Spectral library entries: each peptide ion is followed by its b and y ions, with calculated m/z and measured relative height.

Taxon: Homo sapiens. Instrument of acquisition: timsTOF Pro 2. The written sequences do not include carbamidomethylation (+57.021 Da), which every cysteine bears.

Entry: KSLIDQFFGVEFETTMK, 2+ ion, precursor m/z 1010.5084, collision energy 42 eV
379.201 -- 641 <y3>;
557.329 -- 1000 <b5>;
685.388 -- 846 <b6>;
1041.492 -- 590 <y9>;
1188.561 -- 423 <y10>

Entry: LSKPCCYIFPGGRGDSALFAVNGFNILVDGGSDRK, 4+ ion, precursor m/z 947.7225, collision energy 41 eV
587.315 -- 1000 <y11++>;
619.316 -- 390 <y6>;
689.360 -- 818 <y13++>;
734.343 -- 448 <y7>;
746.381 -- 565 <y14++>;
795.915 -- 714 <y15++>;
831.434 -- 980 <y16++>;
833.411 -- 526 <y8>;
854.900 -- 857 <b15++>;
904.968 -- 695 <y17++>;
946.495 -- 58 <y9>;
990.477 -- 571 <b18++>;
1022.480 -- 292 <b8>;
1064.011 -- 688 <b19++>;
1149.064 -- 909 <b21++>;
1173.622 -- 506 <y11>;
1308.130 -- 240 <b24++>;
1365.152 -- 857 <b25++>;
1421.694 -- 468 <b26++>

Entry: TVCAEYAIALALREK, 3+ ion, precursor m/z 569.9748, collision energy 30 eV
276.155 -- 585 <y2>;
400.753 -- 390 <y7++>;
432.191 -- 531 <b4>;
432.257 -- 137 <y3>;
545.341 -- 598 <y4>;
574.345 -- 486 <y10++>;
616.378 -- 523 <y5>;
638.867 -- 440 <y11++>;
674.385 -- 494 <y12++>;
724.297 -- 311 <b6>;
729.462 -- 432 <y6>;
754.401 -- 1000 <y13++>;
795.334 -- 282 <b7>;
800.499 -- 374 <y7>;
803.935 -- 527 <y14++>;
913.583 -- 390 <y8>;
984.620 -- 195 <y9>;
1276.726 -- 37 <y11>

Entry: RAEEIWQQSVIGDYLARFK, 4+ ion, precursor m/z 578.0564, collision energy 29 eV
357.188 -- 153 <b3>;
393.201 -- 405 <b6++>;
399.237 -- 204 <y6++>;
450.282 -- 162 <y3>;
457.230 -- 150 <b7++>;
485.261 -- 164 <y8++>;
486.231 -- 679 <b4>;
521.319 -- 109 <y4>;
541.803 -- 371 <y9++>;
591.338 -- 190 <y10++>;
599.315 -- 1000 <b5>;
634.404 -- 355 <y5>;
634.854 -- 380 <y11++>;
698.883 -- 209 <y12++>;
699.362 -- 182 <b12++>;
762.912 -- 266 <y13++>;
785.394 -- 378 <b6>;
797.467 -- 351 <y6>;
855.952 -- 237 <y14++>;
912.494 -- 134 <y7>;
913.453 -- 142 <b7>;
969.515 -- 199 <y8>;
1041.511 -- 59 <b8>;
1082.599 -- 182 <y9>;
1181.668 -- 107 <y10>;
1268.700 -- 135 <y11>

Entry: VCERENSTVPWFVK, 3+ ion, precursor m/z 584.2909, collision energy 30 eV
246.181 -- 225 <y2>;
260.106 -- 70 <b2>;
338.694 -- 355 <y5++>;
393.250 -- 387 <y3>;
394.671 -- 438 <b6++>;
488.711 -- 143 <b8++>;
579.329 -- 292 <y4>;
676.382 -- 676 <y5>;
746.383 -- 1000 <y12++>;
775.450 -- 263 <y6>;
788.336 -- 276 <b6>;
826.398 -- 406 <y13++>;
875.368 -- 279 <b7>;
876.498 -- 165 <y7>;
963.530 -- 171 <y8>;
976.415 -- 552 <b8>;
1075.484 -- 229 <b9>;
1077.573 -- 156 <y9>

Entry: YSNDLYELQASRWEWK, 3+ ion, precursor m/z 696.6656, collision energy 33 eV
251.103 -- 301 <b2>;
333.192 -- 649 <y2>;
365.146 -- 226 <b3>;
446.227 -- 224 <y6++>;
480.173 -- 437 <b4>;
481.746 -- 226 <y7++>;
545.775 -- 240 <y8++>;
593.257 -- 253 <b5>;
602.317 -- 238 <y9++>;
648.314 -- 95 <y4>;
666.838 -- 208 <y10++>;
720.841 -- 285 <b12++>;
748.370 -- 1000 <y11++>;
756.320 -- 124 <b6>;
804.912 -- 405 <y12++>;
862.426 -- 161 <y13++>;
878.402 -- 161 <b14++>;
885.362 -- 131 <b7>;
891.447 -- 183 <y6>;
919.447 -- 452 <y14++>;
962.484 -- 183 <y7>;
962.963 -- 882 <y15++>;
971.442 -- 283 <b15++>;
1090.543 -- 113 <y8>;
1203.627 -- 113 <y9>;
1284.574 -- 86 <b11>;
1332.670 -- 154 <y10>;
1495.733 -- 147 <y11>

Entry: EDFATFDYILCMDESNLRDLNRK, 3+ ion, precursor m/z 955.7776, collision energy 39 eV
245.077 -- 686 <b2>;
392.145 -- 745 <b3>;
463.182 -- 1000 <b4>;
530.341 -- 467 <y4>;
558.318 -- 723 <y9++>;
564.230 -- 518 <b5>;
622.839 -- 693 <y10++>;
680.352 -- 817 <y11++>;
745.873 -- 723 <y12++>;
825.888 -- 591 <y13++>;
826.325 -- 547 <b7>;
882.430 -- 146 <y14++>;
938.972 -- 628 <y15++>;
989.389 -- 416 <b8>;
1020.504 -- 664 <y16++>;
1078.017 -- 810 <y17++>;
1102.473 -- 380 <b9>;
1151.551 -- 431 <y18++>;
1202.075 -- 715 <y19++>;
1215.557 -- 66 <b10>;
1237.594 -- 810 <y20++>

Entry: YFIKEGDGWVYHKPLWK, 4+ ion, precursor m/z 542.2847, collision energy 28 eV
311.139 -- 655 <b2>;
404.745 -- 591 <y6++>;
446.276 -- 296 <y3>;
486.277 -- 749 <y7++>;
535.811 -- 606 <y8++>;
543.329 -- 689 <y4>;
598.293 -- 340 <b10++>;
628.851 -- 1000 <y9++>;
657.361 -- 458 <y10++>;
671.424 -- 266 <y5>;
714.875 -- 700 <y11++>;
738.382 -- 172 <b6>;
743.385 -- 453 <y12++>;
748.354 -- 448 <b12++>;
807.907 -- 995 <y13++>;
808.483 -- 448 <y6>;
853.409 -- 463 <b7>;
871.954 -- 625 <y14++>;
910.430 -- 251 <b8>;
928.496 -- 783 <y15++>;
971.546 -- 163 <y7>;
1010.509 -- 281 <b16++>;
1070.615 -- 246 <y8>;
1096.510 -- 291 <b9>;
1195.578 -- 384 <b10>

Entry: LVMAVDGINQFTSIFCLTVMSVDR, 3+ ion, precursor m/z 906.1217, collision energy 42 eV
145.577 -- 62 <y2++>;
344.200 -- 840 <b3>;
415.237 -- 854 <b4>;
629.333 -- 625 <b6>;
799.438 -- 931 <b8>;
902.442 -- 701 <y15++>;
920.487 -- 62 <y8>;
1044.516 -- 1000 <y18++>;
1102.030 -- 771 <y19++>;
1151.564 -- 458 <y20++>;
1187.083 -- 319 <y21++>

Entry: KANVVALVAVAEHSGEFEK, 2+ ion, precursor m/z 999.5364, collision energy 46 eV
512.319 -- 940 <b5>;
552.266 -- 949 <y4>;
583.356 -- 461 <b6>;
696.440 -- 624 <b7>;
795.509 -- 1000 <b8>;
833.379 -- 179 <y7>;
866.546 -- 427 <b9>;
962.421 -- 547 <y8>;
965.614 -- 624 <b10>;
1033.458 -- 598 <y9>;
1036.651 -- 624 <b11>;
1132.527 -- 521 <y10>;
1203.564 -- 470 <y11>;
1302.632 -- 410 <y12>